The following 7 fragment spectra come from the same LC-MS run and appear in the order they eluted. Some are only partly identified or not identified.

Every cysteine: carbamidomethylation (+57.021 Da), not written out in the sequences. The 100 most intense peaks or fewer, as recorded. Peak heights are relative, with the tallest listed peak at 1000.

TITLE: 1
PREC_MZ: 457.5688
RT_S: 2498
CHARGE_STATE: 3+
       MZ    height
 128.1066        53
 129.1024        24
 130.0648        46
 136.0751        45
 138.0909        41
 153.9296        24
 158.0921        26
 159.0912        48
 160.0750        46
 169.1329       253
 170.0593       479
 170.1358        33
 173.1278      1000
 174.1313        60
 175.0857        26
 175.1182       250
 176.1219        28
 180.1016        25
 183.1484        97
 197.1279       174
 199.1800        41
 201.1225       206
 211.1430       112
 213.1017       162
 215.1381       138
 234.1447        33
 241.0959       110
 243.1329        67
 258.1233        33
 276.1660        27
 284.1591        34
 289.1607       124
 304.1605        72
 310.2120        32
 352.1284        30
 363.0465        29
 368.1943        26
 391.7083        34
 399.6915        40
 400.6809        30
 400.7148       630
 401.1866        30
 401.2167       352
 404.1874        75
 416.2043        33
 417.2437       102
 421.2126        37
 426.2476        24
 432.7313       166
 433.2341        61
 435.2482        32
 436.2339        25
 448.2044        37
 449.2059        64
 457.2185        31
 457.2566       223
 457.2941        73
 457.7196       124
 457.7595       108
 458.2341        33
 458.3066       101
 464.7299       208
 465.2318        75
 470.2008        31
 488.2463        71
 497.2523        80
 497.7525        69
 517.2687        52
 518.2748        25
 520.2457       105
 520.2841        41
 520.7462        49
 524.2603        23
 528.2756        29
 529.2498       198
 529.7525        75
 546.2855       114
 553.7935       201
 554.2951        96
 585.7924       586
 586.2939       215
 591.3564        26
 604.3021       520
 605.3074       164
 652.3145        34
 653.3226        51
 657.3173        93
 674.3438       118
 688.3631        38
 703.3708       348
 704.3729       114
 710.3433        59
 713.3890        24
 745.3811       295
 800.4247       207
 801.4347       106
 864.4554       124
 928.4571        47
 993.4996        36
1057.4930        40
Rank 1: no reliable match

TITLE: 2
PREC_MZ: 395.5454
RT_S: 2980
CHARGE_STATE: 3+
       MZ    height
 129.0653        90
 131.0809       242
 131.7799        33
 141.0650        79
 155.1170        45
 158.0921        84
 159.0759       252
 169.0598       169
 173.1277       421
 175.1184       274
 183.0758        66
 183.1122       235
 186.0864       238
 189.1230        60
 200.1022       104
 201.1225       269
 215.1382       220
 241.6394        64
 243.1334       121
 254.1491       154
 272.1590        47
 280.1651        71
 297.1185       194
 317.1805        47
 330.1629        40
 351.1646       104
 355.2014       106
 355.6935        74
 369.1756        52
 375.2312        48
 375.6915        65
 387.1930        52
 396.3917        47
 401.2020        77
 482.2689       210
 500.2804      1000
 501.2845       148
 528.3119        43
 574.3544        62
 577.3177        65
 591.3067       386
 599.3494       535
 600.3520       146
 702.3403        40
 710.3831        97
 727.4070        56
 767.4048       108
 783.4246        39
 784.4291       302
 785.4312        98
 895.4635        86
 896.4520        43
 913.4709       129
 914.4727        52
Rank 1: ASLEGQVET(-h2o)LR, about even, 55% or ASLEGQVE(-h2o)TLR, less likely, 35%
Same sequence; the site is what is uncertain.
Protein's organism: Nitrososphaera viennensis
Annotated peaks, taking the likeliest candidate:
- y4, 500.28
- y5, 599.35
- internal SL-CO, 173.13
- y7, 784.43
- y1, 175.12
- internal SL, 201.12
- b2, 159.08
- a2, 131.08
- internal GQ, 186.09
- internal SL-H2O, 183.11
- internal LE-CO, 215.14
- y4-H2O, 482.27
- b3-H2O, 254.15
- y4 iso1, 501.28
- y5 iso1, 600.35
- y8, 913.47
- internal LE, 243.13
- y7-NH3, 767.40
- y6-H2O^2, 355.20
- y7 iso1, 785.43
- y6-NH3, 710.38
- y8-H2O, 895.46
- y1-NH3, 158.09
- b2-H2O, 141.07
- b4, 401.20
- y6-NH3^2, 355.69
- y4-H2O^2, 241.64
- y6, 727.41
- y8 iso1, 914.47
- b3, 272.16
- y8-NH3, 896.45
- internal SLE, 330.16

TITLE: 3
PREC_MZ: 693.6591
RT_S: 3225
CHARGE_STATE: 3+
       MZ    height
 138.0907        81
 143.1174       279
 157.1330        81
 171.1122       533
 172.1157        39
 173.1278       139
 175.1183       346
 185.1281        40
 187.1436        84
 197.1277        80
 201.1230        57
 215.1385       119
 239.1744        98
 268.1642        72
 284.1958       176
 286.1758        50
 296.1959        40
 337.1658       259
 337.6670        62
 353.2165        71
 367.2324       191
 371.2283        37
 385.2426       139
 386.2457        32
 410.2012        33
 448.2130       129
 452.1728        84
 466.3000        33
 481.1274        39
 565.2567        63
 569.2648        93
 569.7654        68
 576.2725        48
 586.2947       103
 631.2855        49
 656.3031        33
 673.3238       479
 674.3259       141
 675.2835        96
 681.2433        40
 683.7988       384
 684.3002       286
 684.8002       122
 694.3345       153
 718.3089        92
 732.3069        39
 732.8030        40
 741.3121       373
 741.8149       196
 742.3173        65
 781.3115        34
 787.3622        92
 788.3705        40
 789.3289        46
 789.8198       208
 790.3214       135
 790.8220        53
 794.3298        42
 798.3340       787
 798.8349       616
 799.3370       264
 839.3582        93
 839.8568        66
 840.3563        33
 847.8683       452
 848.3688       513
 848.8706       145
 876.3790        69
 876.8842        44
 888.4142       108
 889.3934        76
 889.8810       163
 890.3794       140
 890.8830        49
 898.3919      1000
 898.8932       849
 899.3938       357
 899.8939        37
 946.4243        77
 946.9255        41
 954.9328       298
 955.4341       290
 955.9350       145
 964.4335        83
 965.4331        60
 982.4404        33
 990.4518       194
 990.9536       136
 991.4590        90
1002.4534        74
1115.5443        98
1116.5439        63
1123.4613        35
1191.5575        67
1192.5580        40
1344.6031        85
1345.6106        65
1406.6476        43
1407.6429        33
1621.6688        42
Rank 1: VAITVNDNDLNTNPQGTDR plus a sodium ion in place of a proton (+21.982 Da), site not determined, highly likely, 90%
Protein's organism: Nitrososphaera viennensis
Annotated peaks:
- y16^2, 898.39
- y16^2 iso1, 898.89
- y14^2, 798.33
- y14^2 iso1, 798.83
- b2, 171.11
- y15^2 iso1, 848.37
- y6, 673.32
- y15^2, 847.87
- y12^2, 683.80
- y13^2, 741.31
- y16^2 iso2, 899.39
- y1, 175.12
- y17^2, 954.93
- y17^2 iso1, 955.43
- y12^2 iso1, 684.30
- a2, 143.12
- y14^2 iso2, 799.34
- y6^2, 337.17
- y14-NH3^2, 789.82
- y13^2 iso1, 741.81
- y18^2, 990.45
- b4-H2O, 367.23
- b3, 284.20
- y16-NH3^2, 889.88
- y17^2 iso2, 955.94
- y15^2 iso2, 848.87
- y6 iso1, 674.33
- y16-NH3^2 iso1, 890.38
- internal TV-CO, 173.13
- b4, 385.24
- y18^2 iso1, 990.95
- y14-NH3^2 iso1, 790.32
- y4, 448.21
- y12^2 iso2, 684.80
- internal IT, 215.14
- y8, 888.41
- y10, 1115.54
- y12-NH3^2, 675.28
- y15-NH3^2, 839.36
- y7, 787.36
- y18^2 iso2, 991.46
- internal IT-CO, 187.14
- b9, 964.43
- internal AI-CO, 157.13
- internal IT-H2O, 197.13
- b9-H2O, 946.42
- y16-H2O^2, 889.39
- y9, 1002.45
- internal AIT-H2O, 268.16
- b11, 1191.56
- y15-NH3^2 iso1, 839.86
- y13^2 iso2, 742.32
- y10 iso1, 1116.54
- y6^2 iso1, 337.67
- b9 iso1, 965.43
- internal TV, 201.12
- y14-NH3^2 iso2, 790.82
- internal AIT, 286.18
- y16-NH3^2 iso2, 890.88
- y5, 576.27
- y14-H2O^2, 789.33
- b13, 1406.65
- y7 iso1, 788.37
- b11 iso1, 1192.56
- internal AI, 185.13
- y13-NH3^2, 732.80
- y13-H2O^2, 732.31
- internal NDND(na), 481.13
- b2 iso1, 172.12
- y16^2 iso3, 899.89
- y6-NH3, 656.30
- y15-NH3^2 iso2, 840.36
- b13 iso1, 1407.64
- b5-H2O, 466.30
- b4 iso1, 386.25

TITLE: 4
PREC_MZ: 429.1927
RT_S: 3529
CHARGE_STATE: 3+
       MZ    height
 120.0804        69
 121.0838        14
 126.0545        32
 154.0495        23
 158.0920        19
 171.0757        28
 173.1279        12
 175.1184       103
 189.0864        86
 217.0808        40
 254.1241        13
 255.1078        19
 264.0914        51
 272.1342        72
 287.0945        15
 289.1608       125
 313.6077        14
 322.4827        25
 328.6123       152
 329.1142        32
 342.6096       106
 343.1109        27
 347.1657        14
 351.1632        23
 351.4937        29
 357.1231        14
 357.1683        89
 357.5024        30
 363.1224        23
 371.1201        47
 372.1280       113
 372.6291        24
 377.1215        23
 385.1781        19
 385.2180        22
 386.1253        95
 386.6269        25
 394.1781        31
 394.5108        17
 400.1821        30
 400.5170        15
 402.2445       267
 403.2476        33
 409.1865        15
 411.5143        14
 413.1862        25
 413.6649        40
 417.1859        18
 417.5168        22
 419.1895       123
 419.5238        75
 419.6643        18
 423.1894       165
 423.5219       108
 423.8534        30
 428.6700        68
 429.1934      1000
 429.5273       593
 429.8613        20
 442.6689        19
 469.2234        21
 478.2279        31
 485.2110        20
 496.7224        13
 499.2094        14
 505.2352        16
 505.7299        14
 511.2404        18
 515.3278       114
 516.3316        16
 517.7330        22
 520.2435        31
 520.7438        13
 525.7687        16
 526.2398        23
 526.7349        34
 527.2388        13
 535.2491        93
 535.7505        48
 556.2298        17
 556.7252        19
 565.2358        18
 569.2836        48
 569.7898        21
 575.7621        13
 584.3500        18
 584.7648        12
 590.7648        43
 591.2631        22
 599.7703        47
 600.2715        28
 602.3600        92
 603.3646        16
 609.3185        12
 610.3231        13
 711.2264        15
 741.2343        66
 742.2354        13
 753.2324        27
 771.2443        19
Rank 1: SENSVESLLNR with a calcium ion in place of two protons (+37.947 Da) (unlocalised), highly likely, 90%
Protein's organism: Nitrososphaera viennensis
Annotated peaks:
- p^3, 429.19
- p^3 iso1, 429.53
- y3, 402.24
- p-H2O^3, 423.19
- y2, 289.16
- y4, 515.33
- p-H2O^3 iso1, 423.52
- y1, 175.12
- y9^2, 535.25
- y5, 602.36
- y9^3, 357.17
- a2, 189.09
- y2-NH3, 272.13
- y9^2 iso1, 535.75
- y10^2, 599.77
- y10-H2O^2, 590.76
- b2, 217.08
- y9-NH3^2, 526.73
- y3 iso1, 403.25
- y8^2, 478.23
- p-H2O^3 iso2, 423.85
- y10^3, 400.18
- y9^3 iso1, 357.50
- y10^2 iso1, 600.27
- b7-H2O, 753.23
- y9-H2O^2, 526.24
- y10-H2O^2 iso1, 591.26
- y3-NH3, 385.22
- y8-H2O^2, 469.22
- p^3 iso2, 429.86
- y1-NH3, 158.09
- y6^2, 385.18
- b7, 771.24
- y5-H2O, 584.35
- y5 iso1, 603.36
- y4 iso1, 516.33
- y10^3 iso1, 400.52
- b5-H2O, 499.21
- y9-NH3^2 iso1, 527.24

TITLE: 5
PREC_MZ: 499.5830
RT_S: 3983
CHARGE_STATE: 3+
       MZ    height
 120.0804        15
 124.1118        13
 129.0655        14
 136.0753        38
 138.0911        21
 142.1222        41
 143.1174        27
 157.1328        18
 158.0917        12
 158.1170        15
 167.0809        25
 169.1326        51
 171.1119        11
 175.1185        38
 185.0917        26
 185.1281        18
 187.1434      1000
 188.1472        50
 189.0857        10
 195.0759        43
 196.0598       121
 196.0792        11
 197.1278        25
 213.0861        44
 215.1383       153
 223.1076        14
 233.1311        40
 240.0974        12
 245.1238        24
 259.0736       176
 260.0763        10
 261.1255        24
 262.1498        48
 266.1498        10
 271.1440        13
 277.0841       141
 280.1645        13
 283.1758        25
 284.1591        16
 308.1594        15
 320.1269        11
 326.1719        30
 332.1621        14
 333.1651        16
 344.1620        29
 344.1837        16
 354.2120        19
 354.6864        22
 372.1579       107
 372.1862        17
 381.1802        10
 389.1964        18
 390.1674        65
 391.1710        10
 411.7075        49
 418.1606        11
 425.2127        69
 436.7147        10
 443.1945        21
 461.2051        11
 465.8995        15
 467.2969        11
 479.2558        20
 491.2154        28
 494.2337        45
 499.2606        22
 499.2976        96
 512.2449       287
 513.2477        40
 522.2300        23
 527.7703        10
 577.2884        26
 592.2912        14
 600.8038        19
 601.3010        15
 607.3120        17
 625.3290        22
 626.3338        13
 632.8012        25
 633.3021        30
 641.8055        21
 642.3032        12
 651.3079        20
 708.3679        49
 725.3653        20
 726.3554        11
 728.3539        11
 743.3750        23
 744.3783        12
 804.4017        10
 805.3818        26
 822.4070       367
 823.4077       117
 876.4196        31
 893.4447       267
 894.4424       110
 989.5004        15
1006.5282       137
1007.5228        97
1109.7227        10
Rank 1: TIEM(ox)LANT(-h2o)ISYSR, highly likely, 90%
Bond coverage: 12 of 12
Protein's organism: Nitrososphaera viennensis
Annotated peaks:
- a2, 187.14
- y7, 822.41
- y4, 512.24
- y8, 893.44
- internal EM(ox)-H2O, 259.07
- b2, 215.14
- internal EM(ox), 277.08
- y9, 1006.53
- y7 iso1, 823.41
- y8 iso1, 894.44
- internal IEM(ox)-H2O, 372.16
- y9 iso1, 1007.52
- y3, 425.21
- internal IEM(ox), 390.17
- a2 iso1, 188.15
- y7^2, 411.71
- y6, 708.37
- y2, 262.15
- y4-H2O, 494.23
- y4 iso1, 513.25
- internal M(ox)L-CO, 233.13
- y1, 175.12
- imm(Y), 136.08
- y8-NH3, 876.42
- b3-H2O, 326.17
- y11-H2O^2 iso1, 633.30
- b4, 491.22
- y7-NH3, 805.38
- y10^2, 577.29
- y11-H2O^2, 632.80
- b2-H2O, 197.13
- internal M(ox)L, 261.13
- y2-NH3, 245.12
- y6^2, 354.69
- y5, 625.33
- y11^2, 641.81
- internal LA-CO, 157.13
- internal LA, 185.13
- y5-H2O, 607.31
- b3, 344.18
- internal T(-h2o)IS, 284.16
- y9-NH3, 989.50
- y12^3, 465.90
- internal M(ox)LA, 332.16
- y5 iso1, 626.33
- y11^2 iso1, 642.30
- y1-NH3, 158.09
- internal EM(ox)LA, 461.21
- y7-H2O, 804.40
- internal EM(ox)-H2O iso1, 260.08
- internal IEM(ox) iso1, 391.17
- internal T(-h2o)IS-H2O, 266.15

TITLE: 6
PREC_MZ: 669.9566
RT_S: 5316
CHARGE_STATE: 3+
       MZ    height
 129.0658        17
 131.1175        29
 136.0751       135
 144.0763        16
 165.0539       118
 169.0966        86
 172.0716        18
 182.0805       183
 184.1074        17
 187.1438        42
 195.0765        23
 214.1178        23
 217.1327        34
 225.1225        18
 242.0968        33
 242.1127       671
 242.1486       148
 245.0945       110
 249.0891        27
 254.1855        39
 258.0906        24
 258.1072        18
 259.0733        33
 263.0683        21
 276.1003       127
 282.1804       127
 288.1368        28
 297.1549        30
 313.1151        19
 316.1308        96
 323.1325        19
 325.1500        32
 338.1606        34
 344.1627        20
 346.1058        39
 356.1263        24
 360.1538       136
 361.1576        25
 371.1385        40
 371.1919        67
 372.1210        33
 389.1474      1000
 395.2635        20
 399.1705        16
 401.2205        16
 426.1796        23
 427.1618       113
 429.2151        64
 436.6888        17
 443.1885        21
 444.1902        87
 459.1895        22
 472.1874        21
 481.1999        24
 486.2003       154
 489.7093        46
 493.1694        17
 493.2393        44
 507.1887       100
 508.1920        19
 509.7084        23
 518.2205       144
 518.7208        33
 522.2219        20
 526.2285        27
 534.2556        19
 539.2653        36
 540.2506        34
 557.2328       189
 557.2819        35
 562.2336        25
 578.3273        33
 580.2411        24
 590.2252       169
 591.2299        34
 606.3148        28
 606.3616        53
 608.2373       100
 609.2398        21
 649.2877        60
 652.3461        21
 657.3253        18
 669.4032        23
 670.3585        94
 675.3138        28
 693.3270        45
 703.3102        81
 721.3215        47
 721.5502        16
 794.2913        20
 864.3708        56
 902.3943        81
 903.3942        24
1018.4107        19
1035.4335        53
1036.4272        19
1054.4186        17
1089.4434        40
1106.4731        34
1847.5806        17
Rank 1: IQEYDTNNGAPFDM(ox)TIY, highly likely, 85% or none of these, less likely, 15%
Bond coverage: 8 of 16
Protein's organism: Nitrososphaera viennensis
Annotated peaks:
- y1, 182.08
- b2, 242.15
- imm(Y), 136.08
- y7, 902.39
- b3, 371.19
- b5, 649.29
- b7, 864.37
- b9, 1035.43
- b10-NH3, 1089.44
- b10, 1106.47
- y7 iso1, 903.39
- b9-NH3, 1018.41
- b4, 534.26
- b2-NH3, 225.12

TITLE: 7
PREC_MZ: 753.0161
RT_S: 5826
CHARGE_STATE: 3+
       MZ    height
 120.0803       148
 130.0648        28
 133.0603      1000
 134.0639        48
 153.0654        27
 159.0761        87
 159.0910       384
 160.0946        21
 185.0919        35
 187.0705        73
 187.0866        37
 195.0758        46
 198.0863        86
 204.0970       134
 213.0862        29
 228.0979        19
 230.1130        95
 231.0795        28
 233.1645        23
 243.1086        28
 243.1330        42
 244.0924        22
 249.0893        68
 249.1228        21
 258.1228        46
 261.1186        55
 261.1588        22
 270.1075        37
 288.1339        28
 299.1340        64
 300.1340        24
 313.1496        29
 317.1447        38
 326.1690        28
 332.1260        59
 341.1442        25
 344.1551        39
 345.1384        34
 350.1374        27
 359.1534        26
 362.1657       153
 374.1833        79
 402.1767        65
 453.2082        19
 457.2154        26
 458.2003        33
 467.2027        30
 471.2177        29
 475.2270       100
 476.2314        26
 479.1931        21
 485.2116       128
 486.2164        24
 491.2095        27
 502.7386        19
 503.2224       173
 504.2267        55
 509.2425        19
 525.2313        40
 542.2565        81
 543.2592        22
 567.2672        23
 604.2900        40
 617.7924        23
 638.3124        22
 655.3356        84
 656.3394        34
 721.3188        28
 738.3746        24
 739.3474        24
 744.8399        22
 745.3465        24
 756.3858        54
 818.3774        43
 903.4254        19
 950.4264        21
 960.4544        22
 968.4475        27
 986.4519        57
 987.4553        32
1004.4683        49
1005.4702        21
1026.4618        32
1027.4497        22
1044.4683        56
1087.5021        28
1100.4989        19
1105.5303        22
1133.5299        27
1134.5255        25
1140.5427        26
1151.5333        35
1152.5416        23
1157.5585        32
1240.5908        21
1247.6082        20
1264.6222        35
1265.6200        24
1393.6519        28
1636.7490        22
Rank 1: GSAWTPTTGNAITM(ox)TFIETGAN, highly likely, 90%
Bond coverage: 10 of 21
Protein's organism: Nitrososphaera viennensis
Annotated peaks:
- y1, 133.06
- imm(W), 159.09
- b5, 503.22
- y4, 362.17
- imm(F), 120.08
- y2, 204.10
- b5-H2O, 485.21
- a5, 475.23
- internal TGA, 230.11
- internal SA, 159.08
- b3-H2O, 198.09
- internal PTTGNA, 542.26
- a4, 374.18
- y2-NH3, 187.07
- internal TM(ox), 249.09
- b4, 402.18
- internal TM(ox)T-H2O, 332.13
- b11, 1044.47
- b5 iso1, 504.23
- y3, 261.12
- y1 iso1, 134.06
- internal AW, 258.12
- internal IE, 243.13
- y6, 604.29
- y4-H2O, 344.16
- y4-NH3, 345.14
- b11-H2O, 1026.46
- b12, 1157.56
- internal PTTGN, 471.22
- y3-H2O, 243.11
- internal WT, 288.13
- internal TM(ox)-H2O, 231.08
- y5, 491.21
- internal TM(ox)T, 350.14
- b12-NH3, 1140.54
- a5 iso1, 476.23
- internal ETGA, 359.15
- b5-H2O iso1, 486.22
- internal FI-CO, 233.16
- y3-NH3, 244.09
- internal FI, 261.16
- b11-NH3, 1027.45
- internal PTTGNA iso1, 543.26
- imm(W) iso1, 160.09
- internal TF, 249.12
- b13-H2O, 1240.59
- y10, 1100.50
- internal M(ox)TFI, 509.24

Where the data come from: Organism of origin: Nitrososphaera viennensis EN76. Membranes from ultracentrifugation, DDM extraction, BN-PAGE; AMO band cut and cross-linked in-gel with DSSO, trypsin digestion; nano-LC (UltiMate 3000 RSLC) on Q Exactive HF-X, with or without FAIMS at CV -40/-55/-70 V. Recorded for this sample: strain: EN76; material: membrane protein complex (ammonia monooxygenase band); treatment: DSSO cross-linking; medium: freshwater medium with ammonium chloride and pyruvate, continuous culture; extract: DDM membrane extract, BN-PAGE band 7. Proteins were digested with trypsin. Fragmented using HCD.